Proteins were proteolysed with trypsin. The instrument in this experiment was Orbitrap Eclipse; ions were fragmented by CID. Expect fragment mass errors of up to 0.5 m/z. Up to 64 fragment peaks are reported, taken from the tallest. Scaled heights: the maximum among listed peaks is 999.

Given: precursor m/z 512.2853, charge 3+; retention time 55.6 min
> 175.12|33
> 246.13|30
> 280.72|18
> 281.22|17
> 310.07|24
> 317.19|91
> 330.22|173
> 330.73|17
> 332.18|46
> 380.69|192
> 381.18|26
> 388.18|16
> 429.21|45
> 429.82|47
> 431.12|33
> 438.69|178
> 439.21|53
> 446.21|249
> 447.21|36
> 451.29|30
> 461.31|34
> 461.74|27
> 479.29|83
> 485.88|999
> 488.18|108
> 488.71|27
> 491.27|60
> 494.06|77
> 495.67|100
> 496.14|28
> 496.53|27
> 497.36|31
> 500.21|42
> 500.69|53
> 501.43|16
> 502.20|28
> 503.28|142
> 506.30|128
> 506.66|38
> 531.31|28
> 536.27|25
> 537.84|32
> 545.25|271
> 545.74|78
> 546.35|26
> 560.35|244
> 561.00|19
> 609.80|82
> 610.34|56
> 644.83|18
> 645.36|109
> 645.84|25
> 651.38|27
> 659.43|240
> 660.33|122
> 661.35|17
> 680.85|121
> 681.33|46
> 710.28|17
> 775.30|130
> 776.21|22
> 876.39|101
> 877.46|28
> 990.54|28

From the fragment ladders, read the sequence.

A precursor at m/z 512.2853 with charge 3+ means a neutral mass of 1533.834 Da.

We read the y series from the C-terminus, starting from water plus a proton (19.018):
y1 175.12: +156.10 = R
y2 246.13: +71.01 = A
y3 317.19: +71.06 = A
y4 446.21: +129.02 = E
y5 545.25: +99.04 = V
y7 775.30: +230.05 = a gap that could be D + D, or E + T, or M + V
y8 876.39: +101.09 = T
End of the y ladder to MH+: 658.45 = a stretch of undetermined residues

In the b series, reading runs from the N-terminus and begins at a proton (1.007):
b ion 461.31: +460.30 = a gap that could be R, or G + V, after taking off the terminal +304.21
b ion 560.35: +99.04 = V
b ion 659.43: +99.08 = V
b ion 990.54: +331.11 = a stretch of undetermined residues

What the steps support is [460.30]VVT[230.05]VEAAR; they leave the rest open.

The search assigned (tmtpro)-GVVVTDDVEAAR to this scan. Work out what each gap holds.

The gap of 460.30 is (tmtpro)-GV, calculated 460.297.
The gap of 230.05 is DD, calculated 230.054.
Total: 1533.832 Da calculated, 1533.834 Da from the precursor.

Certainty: near certain
Assigned peaks:
y1: 175.12
y2: 246.13
y3: 317.19
y4: 446.21
y5: 545.25
y7: 775.30
y8: 876.39
y8 2+: 438.69
y9 2+: 488.18
y10 2+: 537.84
b2: 461.31
b3: 560.35
b4: 659.43
b5 2+: 380.69
b7: 990.54
b7 2+: 495.67
b9 2+: 609.80
b10 2+: 645.36
b11 2+: 680.85
y9-H2O 2+: 479.29
b8-H2O 2+: 536.27
parent-H2O 3+: 506.30
y4 iso1: 447.21
y7 iso1: 776.21
y8 iso1: 877.46